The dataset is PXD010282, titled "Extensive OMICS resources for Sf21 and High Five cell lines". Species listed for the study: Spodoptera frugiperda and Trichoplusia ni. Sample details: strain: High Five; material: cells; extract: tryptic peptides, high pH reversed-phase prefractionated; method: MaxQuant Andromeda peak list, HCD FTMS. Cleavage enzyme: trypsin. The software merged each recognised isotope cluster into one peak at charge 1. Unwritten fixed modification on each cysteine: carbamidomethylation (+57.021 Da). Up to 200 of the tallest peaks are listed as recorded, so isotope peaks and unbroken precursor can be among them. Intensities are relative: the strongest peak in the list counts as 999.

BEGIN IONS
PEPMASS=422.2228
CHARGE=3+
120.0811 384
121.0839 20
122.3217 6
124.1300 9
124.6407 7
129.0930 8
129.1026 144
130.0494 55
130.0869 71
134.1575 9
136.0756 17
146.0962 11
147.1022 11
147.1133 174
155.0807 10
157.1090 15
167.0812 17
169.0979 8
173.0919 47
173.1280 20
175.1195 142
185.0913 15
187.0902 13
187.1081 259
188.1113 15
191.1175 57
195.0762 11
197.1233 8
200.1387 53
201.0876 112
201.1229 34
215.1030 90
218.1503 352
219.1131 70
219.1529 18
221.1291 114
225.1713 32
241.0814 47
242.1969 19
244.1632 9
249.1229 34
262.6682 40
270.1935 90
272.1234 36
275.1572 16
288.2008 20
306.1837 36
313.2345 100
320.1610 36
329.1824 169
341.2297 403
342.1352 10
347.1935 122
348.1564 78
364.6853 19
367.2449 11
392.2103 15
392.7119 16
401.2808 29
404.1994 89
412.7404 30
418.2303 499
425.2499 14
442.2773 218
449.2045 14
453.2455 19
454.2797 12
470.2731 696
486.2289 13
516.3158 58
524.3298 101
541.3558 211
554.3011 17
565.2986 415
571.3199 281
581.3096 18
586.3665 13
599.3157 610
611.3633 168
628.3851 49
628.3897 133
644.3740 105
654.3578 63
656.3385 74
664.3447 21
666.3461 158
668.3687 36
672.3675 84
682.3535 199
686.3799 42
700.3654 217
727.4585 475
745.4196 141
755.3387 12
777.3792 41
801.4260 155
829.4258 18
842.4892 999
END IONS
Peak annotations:
* 147.1133 = y1
* 218.1503 = y2
* 347.1935 = y3
* 418.2303 = y4
* 565.2986 = y5
* 666.3461 = y6
* 270.1935 = b2
* 341.2297 = b3
* 470.2731 = b4
* 599.3157 = b5
* 700.3654 = b6
* 129.1026 = y1-H2O
* 130.0869 = y1-NH3
* 200.1387 = y2-H2O
* 201.1229 = y2-NH3
* 329.1824 = y3-H2O
* 777.3792 = y7-H2O
* 453.2455 = b4-NH3
* 581.3096 = b5-H2O
* 682.3535 = b6-H2O
* 829.4258 = b7-H2O
* 242.1969 = a2
* 313.2345 = a3
* 442.2773 = a4
* 571.3199 = a5
* 672.3675 = a6
* 173.0919 = internal AE-CO
* 191.1175 = internal FA-CO
* 201.0876 = internal AE
* 219.1131 = internal FA
* 221.1291 = internal TF-CO
* 249.1229 = internal TF
* 272.1234 = internal AEA
* 320.1610 = internal TFA
* 348.1564 = internal FAE
* 449.2045 = internal ETFA
* 120.0811 = immonium F
* 121.0839 = immonium F M+1
* 219.1529 = y2 M+1
Proposed peptides:
- RLAEETFAEAK | 99%
Mods: none
Molecular formula: C55H89N15O19
Precursor mass error: +0.5 ppm
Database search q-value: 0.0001
Measured neutral mass: 1263.647 Da
Residues the ladder does not order: R1-L2